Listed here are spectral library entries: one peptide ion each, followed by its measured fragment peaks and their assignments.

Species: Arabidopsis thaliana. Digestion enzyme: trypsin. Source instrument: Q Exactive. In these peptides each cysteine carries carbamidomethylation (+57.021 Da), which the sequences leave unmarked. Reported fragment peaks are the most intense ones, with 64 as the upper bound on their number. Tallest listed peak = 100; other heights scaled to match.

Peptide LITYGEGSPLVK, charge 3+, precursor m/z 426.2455
120.082 37
129.103 43 y1-H2O
130.051 11
130.087 15 y1-NH3
136.076 59 Imm-Y
147.114 42 y1
170.045 10
171.113 7
173.131 8
175.120 11
183.150 55 int. PL-CO
185.165 10
187.072 13 int. GE
199.182 100 a2
211.145 71 int. PL
215.140 17 int. IT
227.177 47 b2
228.174 8 y2-H2O
228.665 38 y4++
237.125 80 int. TY-CO
246.183 55 y2
265.120 13 int. TY
310.215 42 b3-H2O
322.143 16 int. TYG
328.225 19 b3
355.200 10 int. GSPL
359.266 16 y3
398.311 10
456.320 98 y4
597.340 11
600.376 50 y6
645.317 11
769.435 12
786.445 16 y8
Conf.: 0.99

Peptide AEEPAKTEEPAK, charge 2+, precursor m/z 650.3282
129.103 58 y1-H2O
130.087 19 y1-NH3
141.103 16 int. PA-CO
147.114 42 y1
155.082 7
169.098 10 int. PA
173.093 62 a2
175.120 9
200.141 8 y2-H2O
201.088 100 b2
204.135 5
218.152 8 y2
259.095 6 int. EE
297.192 29 y3-H2O
315.204 59 y3
330.132 10 b3
355.070 5
356.900 5
359.030 37
426.237 9 y4-H2O
429.092 6
437.245 7 y8++
444.248 5 y4
485.767 84 y9++
515.339 5
527.286 5 int. PAKTE
541.282 52 y10-H2O++
547.237 5
550.290 7 y10++
573.287 5 y5
585.334 7
586.296 25
587.289 7
620.315 5
632.304 6
638.318 7
656.329 39 y6-H2O
674.340 44 y6
716.357 6
727.359 5 b7
802.437 36 y7
824.422 10
856.403 5 b8
873.467 15 y8
970.527 88 y9
985.447 9 b9
986.464 7
Conf.: 0.99

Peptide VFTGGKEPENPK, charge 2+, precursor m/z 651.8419
120.082 23 Imm-F
129.067 4
129.103 37 y1-H2O
130.087 7 y1-NH3
147.114 27 y1
175.121 11
185.093 4
219.151 23 a2
226.156 4 y2-H2O
230.079 11
243.110 13
244.166 16 y2
246.158 9
247.144 10 b2
248.161 6
276.172 11
287.100 7
294.183 100
319.199 4
320.203 6 a3
340.128 7
341.111 6
345.159 7
358.138 59
358.211 4 y3
359.031 17
375.198 4
377.145 4
389.149 6
404.188 4
406.173 4
409.211 21
417.142 9
434.170 4
442.173 6
449.243 6
459.195 8
460.185 43
469.214 4
473.238 4 b9++
477.212 32
487.212 5
488.177 15
501.753 7
505.204 19
506.223 11
523.255 12
528.772 17 y10++
580.274 11
584.309 19 y5
587.316 16
602.304 11 y11++
616.282 6
629.305 4
633.310 22
634.291 23
635.286 7
642.824 6 precursor-H2O++
713.349 7 y6
813.381 4
898.466 4 y8
955.490 11 y9
1056.541 19 y10
1057.527 10
Conf.: 0.99

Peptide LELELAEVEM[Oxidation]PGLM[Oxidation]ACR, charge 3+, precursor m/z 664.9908
120.082 12
129.103 5
136.076 5
155.082 7 int. PG
157.134 4 int. LA-CO
175.120 8 y1
185.130 6 int. LA
196.061 6
197.130 7
201.088 13 int. AE
201.123 7 int. EV-CO
213.088 8
215.140 46 a2
225.124 5 b2-H2O
229.120 8 int. EV
243.135 69 b2
259.076 8 int. EM[Oxidation]-H2O
268.166 4 int. PGL
277.087 18 int. EM[Oxidation]
300.157 5 int. AEV
314.173 15 int. ELA
335.151 4 y2
354.169 6 int. ELE-H2O
356.220 21 b3
358.143 6 int. VEM[Oxidation]-H2O
372.178 9 int. ELE
376.154 8 int. VEM[Oxidation]
378.696 6 y7-CH4SO++
406.187 11 y3
410.696 47 y7++
425.203 6
427.259 6 int. LELA
443.216 9 int. ELAE
452.215 5 y8-CH4SO++
467.256 6 b4-H2O
484.215 5 y8++
485.265 15 b4
489.226 12 y4-CH4SO
511.279 4
538.291 7
542.287 4
553.226 18 y4
556.300 14
598.352 6 b5
602.312 8 y5-CH4SO
659.334 13 y6-CH4SO
669.383 7 b6
685.342 8
723.331 18 y6
739.366 5
756.386 100 y7-CH4SO
784.412 7
798.427 12 b7
811.920 5
820.385 99 y7
839.426 5
897.500 5 b8
903.419 10 y8-CH4SO
967.418 8 y8
968.453 9
1014.478 4
1032.466 12 y9-CH4SO
1096.469 5 y9
1131.530 4 y10-CH4SO
Conf.: 0.99

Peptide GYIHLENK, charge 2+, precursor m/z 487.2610
120.082 4
129.103 100 y1-H2O
130.087 24 y1-NH3
136.076 45 Imm-Y
143.119 4
147.114 31 y1
166.062 9
171.113 3
173.129 4
175.119 5
183.150 9
186.124 4
193.098 77 a2
199.182 5
209.093 9
215.141 16 int. LE-CO
217.082 3
221.093 23 b2
223.158 16 int. IH-CO
226.120 15
234.122 4
243.136 10 int. LE
244.130 12 y2-NH3
244.166 3
251.152 44 int. IH
260.197 12
261.157 35 y2
270.183 3
288.120 9
320.676 29 y5++
337.150 3
359.267 4
362.183 14 int. HLE-H2O
364.235 12 int. IHL
372.190 16 y3-H2O
373.691 4
377.218 10 y6++
380.194 11 int. HLE
387.188 13
390.200 17 y3
443.242 10 a4
468.244 5
471.239 17 b4
493.279 4 int. IHLE
494.232 4
495.223 4
503.286 28 y4
505.223 3
512.247 5
556.326 9 a5
584.320 11 b5
605.304 4
614.352 8
620.249 5
622.334 4 y5-H2O
623.324 4 y5-NH3
625.331 3
640.344 49 y5
649.310 3
713.365 10 b6
733.340 10
745.453 21
753.428 21 y6
844.512 9
Conf.: 0.99